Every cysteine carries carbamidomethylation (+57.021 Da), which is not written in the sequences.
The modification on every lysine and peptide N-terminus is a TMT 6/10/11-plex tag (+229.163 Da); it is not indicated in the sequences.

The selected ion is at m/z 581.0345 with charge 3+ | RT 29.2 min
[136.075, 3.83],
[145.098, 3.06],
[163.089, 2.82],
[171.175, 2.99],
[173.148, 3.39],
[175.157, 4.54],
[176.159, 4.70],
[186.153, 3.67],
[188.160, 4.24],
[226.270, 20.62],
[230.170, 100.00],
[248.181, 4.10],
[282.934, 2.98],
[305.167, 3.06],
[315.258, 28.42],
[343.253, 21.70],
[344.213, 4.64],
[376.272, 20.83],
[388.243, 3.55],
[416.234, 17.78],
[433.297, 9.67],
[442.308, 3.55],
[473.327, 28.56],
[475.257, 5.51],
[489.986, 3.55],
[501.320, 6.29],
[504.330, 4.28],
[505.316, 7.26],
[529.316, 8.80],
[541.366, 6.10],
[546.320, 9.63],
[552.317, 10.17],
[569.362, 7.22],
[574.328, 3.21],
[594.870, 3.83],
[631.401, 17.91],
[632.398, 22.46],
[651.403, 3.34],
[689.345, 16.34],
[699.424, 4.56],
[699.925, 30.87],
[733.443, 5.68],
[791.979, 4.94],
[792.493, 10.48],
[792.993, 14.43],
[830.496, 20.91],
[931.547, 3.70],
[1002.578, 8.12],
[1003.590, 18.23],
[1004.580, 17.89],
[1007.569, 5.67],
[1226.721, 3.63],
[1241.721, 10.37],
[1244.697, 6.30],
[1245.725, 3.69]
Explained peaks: 376.272 (y1), 504.330 (y2), 632.398 (y3), 733.443 (y4), 830.496 (y5), 651.403 (y7++), 699.925 (y8++), 343.253 (b1), 315.258 (a1), 569.362 (PNK internal), 230.170 (cleaved tag)
Match: IPNKPTQQK (99%)
Modified residues: only the fixed ones
Formula: C70[13C]12H140N17[15N]3O20
Theoretical neutral mass: 1740.0866 Da
Precursor mass error: -2.9 ppm
Share of listed intensity explained: 44%
Bonds covered: 7 of 8
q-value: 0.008
Residues the ladder does not order: N3-K4

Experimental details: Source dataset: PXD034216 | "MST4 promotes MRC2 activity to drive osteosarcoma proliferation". Taxonomy: Homo sapiens. Conditions of this sample: strain: SaOS-2; material: osteosarcoma cells; tmt mix: MST4 overexpression and empty vector control, three replicates each. The protease used was trypsin. Which instrument and fragmentation? Orbitrap Fusion and HCD.